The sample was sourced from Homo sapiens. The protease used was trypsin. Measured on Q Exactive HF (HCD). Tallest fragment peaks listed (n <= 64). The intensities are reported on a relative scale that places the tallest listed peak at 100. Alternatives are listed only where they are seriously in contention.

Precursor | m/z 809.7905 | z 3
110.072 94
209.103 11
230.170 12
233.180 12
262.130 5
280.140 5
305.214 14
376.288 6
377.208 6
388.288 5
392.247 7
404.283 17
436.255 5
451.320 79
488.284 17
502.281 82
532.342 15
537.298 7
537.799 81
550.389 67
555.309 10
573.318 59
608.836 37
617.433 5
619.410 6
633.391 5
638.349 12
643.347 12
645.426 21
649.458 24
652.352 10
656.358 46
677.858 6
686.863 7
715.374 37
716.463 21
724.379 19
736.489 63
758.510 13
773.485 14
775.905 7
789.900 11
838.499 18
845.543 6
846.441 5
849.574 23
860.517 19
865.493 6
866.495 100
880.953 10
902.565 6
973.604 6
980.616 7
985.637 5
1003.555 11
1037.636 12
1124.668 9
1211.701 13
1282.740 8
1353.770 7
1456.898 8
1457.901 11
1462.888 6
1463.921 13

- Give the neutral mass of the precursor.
  2426.350 Da. Working: subtract the proton mass 1.00728 from the m/z, then multiply by 3.

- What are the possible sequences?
  [TMTpro]-SYTPLHAAASSGMISVVK[TMTpro] [very strong]

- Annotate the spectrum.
  866.50 b5; 110.07 immonium H; 502.28 b6^2; 537.80 b7^2; 451.32 y1; 550.39 y2; 736.49 y4; 573.32 b8^2; 656.36 b3; 715.37 b12-H2O^2; 608.84 b9^2; 649.46 y3; 849.57 y5; 724.38 b12^2; 838.50 a5; 305.21 tag ion; 1211.70 y9; 638.35 b3-H2O; 1037.64 y7; 643.35 b10-H2O^2; 209.10 int(HA); 789.90 b13^2; 1003.56 b6; 880.95 b15-H2O^2; 555.31 b2; 652.35 b10^2; 1124.67 y8; 1282.74 y10; 686.86 b11-H2O^2; 392.25 b1; 537.30 b2-H2O; 980.62 y6; 1353.77 y11; 280.14 int(HAA); 846.44 b14^2

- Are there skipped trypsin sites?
  No.

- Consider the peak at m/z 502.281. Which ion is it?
  Peak at m/z 502.281, assigned b6^2: the first 6 residues (SYTPLH), charge 2+.

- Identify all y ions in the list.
  y1, y2, y3, y4, y5, y6, y7, y8, y9, y10 and y11.

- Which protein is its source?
  Serine/threonine-protein phosphatase 6 regulatory ankyrin repeat subunit A (ANKRD28, O15084), residues 206 to 223.